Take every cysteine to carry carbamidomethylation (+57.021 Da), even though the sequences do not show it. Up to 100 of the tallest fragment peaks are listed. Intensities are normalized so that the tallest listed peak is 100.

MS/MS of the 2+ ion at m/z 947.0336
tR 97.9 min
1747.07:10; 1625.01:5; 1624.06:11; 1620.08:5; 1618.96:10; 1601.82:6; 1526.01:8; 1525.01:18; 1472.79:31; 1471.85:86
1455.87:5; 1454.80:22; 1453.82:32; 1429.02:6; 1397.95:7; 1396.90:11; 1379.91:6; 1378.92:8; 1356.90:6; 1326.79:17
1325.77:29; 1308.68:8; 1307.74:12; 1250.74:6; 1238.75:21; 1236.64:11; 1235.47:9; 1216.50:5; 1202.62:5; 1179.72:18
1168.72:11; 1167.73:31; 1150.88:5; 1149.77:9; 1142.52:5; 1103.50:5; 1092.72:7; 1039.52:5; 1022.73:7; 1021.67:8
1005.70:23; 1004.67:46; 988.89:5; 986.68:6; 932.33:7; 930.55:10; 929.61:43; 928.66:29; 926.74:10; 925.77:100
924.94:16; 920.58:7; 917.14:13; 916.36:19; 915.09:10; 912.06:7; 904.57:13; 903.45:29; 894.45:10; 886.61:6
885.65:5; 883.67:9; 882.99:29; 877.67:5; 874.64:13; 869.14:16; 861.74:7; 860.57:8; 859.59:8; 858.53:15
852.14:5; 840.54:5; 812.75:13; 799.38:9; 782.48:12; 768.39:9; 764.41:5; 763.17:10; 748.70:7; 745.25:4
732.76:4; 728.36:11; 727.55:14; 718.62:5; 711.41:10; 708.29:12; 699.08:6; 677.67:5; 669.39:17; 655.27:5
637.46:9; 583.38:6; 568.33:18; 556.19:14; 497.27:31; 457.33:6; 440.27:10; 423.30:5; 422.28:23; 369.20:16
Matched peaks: {"y8": 1004.67, "y9": 1167.73, "y10": 1238.75, "y11": 1325.77, "y12": 1396.90, "y12 2+": 699.08, "y13": 1453.82, "y14": 1525.01, "y14 2+": 763.17, "y15": 1624.06, "y15 2+": 812.75, "y16 2+": 869.14, "b3": 369.20, "b4": 440.27, "b5": 497.27, "b6": 568.33, "b13": 1356.90, "b14": 1471.85, "b15": 1618.96, "b16": 1747.07, "y11-H2O": 1307.74, "b7-H2O": 637.46, "b15-NH3": 1601.82, "y3 or b4-H2O": 422.28, "y13 2+ or b14-H2O 2+": 727.55, "y8 iso1": 1005.70, "y9 iso1": 1168.72, "y11 iso1": 1326.79, "y12 iso1": 1397.95, "b14 iso1": 1472.79, "y14 iso1": 1526.01, "b15 iso1": 1620.08, "y15 iso1": 1625.01}
Top candidate: [Carbamyl]-LIVAGASAYPRTIDFKK
Assignment confidence: fairly confident
Mods: carbamylation on the N-terminus
Calculated monoisotopic mass: 1892.0520 Da
Mass error: +0.4 ppm
Share of listed intensity explained: 45%
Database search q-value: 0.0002
Residues the ladder does not order: P10-I13

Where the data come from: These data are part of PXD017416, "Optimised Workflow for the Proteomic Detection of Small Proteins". The sample is from Bacillus subtilis subsp. subtilis str. 168. It compares small protein enrichment on small-pore solid phase material, alternative proteases to trypsin (Lys-C, Arg-C, chymotrypsin) and a proteogenomic search database, and applies the protocol to cells grown under 14 conditions. Experimental condition: strain: 168 trp+; material: cells; extract: Lys-C digest; method: LTQ Orbitrap Elite, CID. Cleavage enzyme: trypsin. Fragment ions were generated by CID. Fragments were measured at unit resolution, so match them within 0.5 m/z.